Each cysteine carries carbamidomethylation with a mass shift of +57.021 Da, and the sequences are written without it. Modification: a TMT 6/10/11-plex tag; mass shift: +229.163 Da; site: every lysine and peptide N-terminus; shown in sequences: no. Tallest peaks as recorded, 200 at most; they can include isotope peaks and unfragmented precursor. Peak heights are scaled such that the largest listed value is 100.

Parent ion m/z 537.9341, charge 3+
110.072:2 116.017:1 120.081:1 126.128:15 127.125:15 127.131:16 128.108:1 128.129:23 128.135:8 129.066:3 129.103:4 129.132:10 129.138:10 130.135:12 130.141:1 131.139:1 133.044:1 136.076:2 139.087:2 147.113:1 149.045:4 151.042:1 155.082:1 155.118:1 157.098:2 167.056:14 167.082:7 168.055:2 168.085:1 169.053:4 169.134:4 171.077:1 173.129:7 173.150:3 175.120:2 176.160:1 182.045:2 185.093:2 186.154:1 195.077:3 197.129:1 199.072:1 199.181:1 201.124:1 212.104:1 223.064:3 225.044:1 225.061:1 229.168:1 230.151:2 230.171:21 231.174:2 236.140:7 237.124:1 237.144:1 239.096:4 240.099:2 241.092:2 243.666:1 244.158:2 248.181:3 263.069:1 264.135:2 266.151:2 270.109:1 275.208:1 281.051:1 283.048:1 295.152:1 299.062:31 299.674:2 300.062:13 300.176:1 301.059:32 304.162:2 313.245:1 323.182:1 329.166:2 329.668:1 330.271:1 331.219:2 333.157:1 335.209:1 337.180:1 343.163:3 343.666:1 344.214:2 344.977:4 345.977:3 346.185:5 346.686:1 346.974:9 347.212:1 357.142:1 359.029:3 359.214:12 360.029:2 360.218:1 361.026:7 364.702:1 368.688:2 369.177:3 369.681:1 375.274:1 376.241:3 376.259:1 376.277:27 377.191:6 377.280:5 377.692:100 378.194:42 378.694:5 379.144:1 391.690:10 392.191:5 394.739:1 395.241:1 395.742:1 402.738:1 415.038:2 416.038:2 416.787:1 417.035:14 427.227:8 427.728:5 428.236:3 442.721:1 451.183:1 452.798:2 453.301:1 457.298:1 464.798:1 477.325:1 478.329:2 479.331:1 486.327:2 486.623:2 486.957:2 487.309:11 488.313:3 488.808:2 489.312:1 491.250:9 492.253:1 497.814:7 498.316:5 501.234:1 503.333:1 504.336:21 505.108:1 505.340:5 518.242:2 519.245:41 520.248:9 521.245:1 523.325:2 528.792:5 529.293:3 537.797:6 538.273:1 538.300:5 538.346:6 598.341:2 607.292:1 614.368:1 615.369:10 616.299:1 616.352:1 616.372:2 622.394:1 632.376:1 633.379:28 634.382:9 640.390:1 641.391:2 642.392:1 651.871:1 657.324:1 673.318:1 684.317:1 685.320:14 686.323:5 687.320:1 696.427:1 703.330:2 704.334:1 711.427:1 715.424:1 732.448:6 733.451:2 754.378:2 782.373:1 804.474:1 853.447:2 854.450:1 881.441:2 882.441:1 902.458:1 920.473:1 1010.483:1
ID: ECPS[+79.9663]PVEQK
Match confidence: very strong
Other contenders: n/a
Elemental formula: C60[13C]8H113N14[15N]2O24PS
Backbone bonds with an ion: 7 of 8
From protein: OTU domain-containing protein 4 (Otud4, B2RRE7)
Residues: 551-559
Identified fragments: 126.128 tag reporter | 127.125 tag reporter | 127.131 tag reporter | 128.129 tag reporter | 128.135 tag reporter | 129.132 tag reporter | 129.138 tag reporter | 130.135 tag reporter | 130.141 tag reporter | 131.139 tag reporter | 133.044 imm(C(cam)) | 230.171 whole tag | 231.174 whole tag M+1 | 244.158 y2-NH3^2 | 331.219 a1 | 359.214 b1 | 360.218 b1 M+1 | 376.277 y1 | 377.280 y1 M+1 | 486.327 y2-H2O | 487.309 y2-NH3 | 488.313 y2-NH3 M+1 | 489.312 y2-NH3 M+2 | 491.250 a2 | 492.253 a2 M+1 | 501.234 b2-H2O | 504.336 y2 | 505.340 y2 M+1 | 519.245 b2 | 520.248 b2 M+1 | 521.245 b2 M+2 | 615.369 y3-H2O | 616.299 b3 | 616.352 y3-NH3 | 616.372 y3-H2O M+1 | 633.379 y3 | 634.382 y3 M+1 | 685.320 b4-H3PO4 | 686.323 b4-H3PO4 M+1 | 687.320 b4-H3PO4 M+2 | 715.424 y4-NH3 | 732.448 y4 | 733.451 y4 M+1 | 782.373 b5-H3PO4 | 881.441 b6-H3PO4 | 882.441 b6-H3PO4 M+1 | 1010.483 b7-H3PO4

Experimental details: In terms of species, the sample is from Mus musculus.